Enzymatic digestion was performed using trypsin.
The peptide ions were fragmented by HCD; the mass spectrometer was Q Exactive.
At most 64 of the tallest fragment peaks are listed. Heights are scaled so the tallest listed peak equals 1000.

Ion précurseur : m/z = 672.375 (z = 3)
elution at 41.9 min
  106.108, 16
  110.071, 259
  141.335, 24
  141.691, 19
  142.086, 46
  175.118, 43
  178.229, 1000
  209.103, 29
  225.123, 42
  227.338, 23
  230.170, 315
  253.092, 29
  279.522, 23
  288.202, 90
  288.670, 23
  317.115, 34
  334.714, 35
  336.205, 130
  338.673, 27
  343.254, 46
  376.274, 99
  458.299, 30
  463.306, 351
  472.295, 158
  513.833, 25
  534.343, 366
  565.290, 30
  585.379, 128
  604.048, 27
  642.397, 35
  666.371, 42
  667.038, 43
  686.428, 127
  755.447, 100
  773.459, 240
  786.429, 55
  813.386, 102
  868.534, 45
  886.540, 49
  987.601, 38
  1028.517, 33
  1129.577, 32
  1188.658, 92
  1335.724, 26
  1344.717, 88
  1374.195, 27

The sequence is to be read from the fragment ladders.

The precursor at m/z 672.375 with charge 3+ has a neutral mass of 2014.103 Da.

With water plus a proton (19.018) as the starting point, the y ladder from the C-terminus reads:
y1 376.274: +357.256 = K(+229.16)
y2 463.306: +87.032 = S
y3 534.343: +71.037 = A
y5 786.429: +252.086 = a gap, perhaps D + H
y ion 1129.577: +343.148 = a stretch that the mass alone does not identify
Intact peptide (MH+) less the final y ion: 885.53 = a stretch that the mass alone does not identify

The b ladder begins at 1.007 (a proton) and is read from the N-terminus:
b1 343.254: +342.247 = L/I with the terminal +229.16
b2 472.295: +129.041 = E
b3 585.379: +113.084 = L/I
b4 686.428: +101.049 = T
b5 773.459: +87.031 = S
b6 886.540: +113.081 = L/I
b ion 1344.717: +458.177 = a stretch that the mass alone does not identify

b 1344.717 plus y 786.429 differs from the neutral mass plus two protons by 115.03 = D
b 1344.717 plus y 534.343 differs from the neutral mass plus two protons by 137.06 = H

Reading, N- to C-terminus: (tmt)-LELTSL[343.148 Da]DHASK(tmt) (unresolved stretches are given as masses). Mass does not tell L from I, so L stands for either.

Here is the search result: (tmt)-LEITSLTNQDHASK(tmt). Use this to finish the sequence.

The gap of 343.148 is TNQ, calculated 343.149.
Total: 2014.110 Da calculated, 2014.103 Da from the precursor.

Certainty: 99%
Peak identities: 376.274 (y1); 463.306 (y2); 534.343 (y3); 336.205 (y4 2+); 786.429 (y5); 1129.577 (y8); 565.290 (y8 2+); 343.254 (b1); 472.295 (b2); 585.379 (b3); 686.428 (b4); 773.459 (b5); 886.540 (b6); 1344.717 (b10); 755.447 (b5-H2O); 868.534 (b6-H2O); 666.371 (parent-H2O 3+); 209.103 (HA internal); 253.092 (DH internal); 110.071 (imm. H); 230.170 (whole tag)